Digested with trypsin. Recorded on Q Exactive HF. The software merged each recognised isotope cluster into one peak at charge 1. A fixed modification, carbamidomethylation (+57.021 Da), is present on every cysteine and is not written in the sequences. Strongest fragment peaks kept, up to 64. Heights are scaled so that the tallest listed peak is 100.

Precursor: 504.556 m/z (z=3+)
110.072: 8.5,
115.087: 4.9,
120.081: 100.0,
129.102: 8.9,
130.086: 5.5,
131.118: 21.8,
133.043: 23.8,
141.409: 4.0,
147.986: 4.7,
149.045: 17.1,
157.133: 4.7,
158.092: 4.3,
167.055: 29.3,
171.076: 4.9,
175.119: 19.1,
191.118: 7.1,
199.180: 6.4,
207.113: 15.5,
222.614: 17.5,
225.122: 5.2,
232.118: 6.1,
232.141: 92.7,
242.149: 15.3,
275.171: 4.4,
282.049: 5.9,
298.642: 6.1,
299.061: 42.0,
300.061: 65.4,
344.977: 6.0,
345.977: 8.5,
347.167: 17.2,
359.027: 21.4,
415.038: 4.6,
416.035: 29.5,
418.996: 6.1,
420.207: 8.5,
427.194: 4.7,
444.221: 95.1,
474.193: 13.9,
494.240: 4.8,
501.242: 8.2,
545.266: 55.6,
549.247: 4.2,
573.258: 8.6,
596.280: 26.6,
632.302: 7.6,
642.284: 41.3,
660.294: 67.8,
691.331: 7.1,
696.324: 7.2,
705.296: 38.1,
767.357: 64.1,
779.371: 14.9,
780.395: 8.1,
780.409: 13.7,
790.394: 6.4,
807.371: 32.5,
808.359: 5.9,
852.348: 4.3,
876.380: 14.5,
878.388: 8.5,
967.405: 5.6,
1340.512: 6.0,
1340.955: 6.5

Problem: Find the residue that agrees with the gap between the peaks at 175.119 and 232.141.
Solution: Peak-to-peak difference 57.022; matches glycine (G), residue mass 57.021.

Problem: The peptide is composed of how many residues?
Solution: 13 residues long.

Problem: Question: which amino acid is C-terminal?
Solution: R = arginine.

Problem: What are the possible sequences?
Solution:
1. SDRDVSFCTPDGR: high, 99%

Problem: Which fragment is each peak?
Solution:
y1 175.119
y2 232.141
y3 347.167
y4 444.221
y4^2+ 222.614
y5 545.266
y6 705.296
b4 474.193
b5 573.258
b6 660.294
b7 807.371
b8 967.405
y1-NH3 158.092
y4-NH3 427.194
b6-H2O 642.284
a6 632.302
a7 779.371
immonium F 120.081
immonium C(cam) 133.043